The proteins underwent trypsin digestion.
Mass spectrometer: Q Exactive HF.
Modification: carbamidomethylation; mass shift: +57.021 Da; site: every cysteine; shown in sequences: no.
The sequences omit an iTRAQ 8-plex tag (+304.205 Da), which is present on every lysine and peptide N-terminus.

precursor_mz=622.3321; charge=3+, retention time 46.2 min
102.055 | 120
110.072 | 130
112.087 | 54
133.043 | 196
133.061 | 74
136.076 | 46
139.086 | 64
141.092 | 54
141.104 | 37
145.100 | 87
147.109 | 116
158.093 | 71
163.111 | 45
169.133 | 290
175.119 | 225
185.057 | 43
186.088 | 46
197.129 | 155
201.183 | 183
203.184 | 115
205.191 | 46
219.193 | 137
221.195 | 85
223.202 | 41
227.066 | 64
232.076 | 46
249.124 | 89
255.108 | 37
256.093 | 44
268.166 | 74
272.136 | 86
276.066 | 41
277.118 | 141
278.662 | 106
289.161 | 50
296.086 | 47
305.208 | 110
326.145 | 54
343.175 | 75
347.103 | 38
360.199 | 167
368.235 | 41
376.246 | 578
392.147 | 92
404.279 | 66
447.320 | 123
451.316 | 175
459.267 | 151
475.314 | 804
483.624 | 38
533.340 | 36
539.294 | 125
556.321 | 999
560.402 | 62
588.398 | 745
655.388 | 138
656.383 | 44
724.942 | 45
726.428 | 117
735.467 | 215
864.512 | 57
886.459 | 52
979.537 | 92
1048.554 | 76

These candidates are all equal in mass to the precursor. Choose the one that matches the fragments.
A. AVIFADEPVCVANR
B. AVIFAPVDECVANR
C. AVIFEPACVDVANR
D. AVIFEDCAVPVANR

Answer: D
Matches (b and y ions) = 8 for A, 8 for B, 9 for C and 15 for D.

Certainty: 99%
Peaks accounted for: {"y1": 175.119, "y2": 289.161, "y3": 360.199, "y4": 459.267, "y5": 556.321, "y5(2+)": 278.662, "y6": 655.388, "y7": 726.428, "y8": 886.459, "b1": 376.246, "b2": 475.314, "b3": 588.398, "b4": 735.467, "b5": 864.512, "b6": 979.537, "y1-17": 158.093, "y2-17": 272.136, "y3-17": 343.175, "y5-17": 539.294, "a2": 447.320, "a3": 560.402, "int(VP-28)": 169.133, "int(AN)": 186.088, "int(VP)": 197.129, "int(CA)": 232.076, "int(FE-28)": 249.124, "int(AVP)": 268.166, "int(DC)": 276.066, "int(FE)": 277.118, "int(DCA)": 347.103, "int(FED)": 392.147, "imm E": 102.055, "imm R-17": 112.087, "imm C(cam)": 133.043}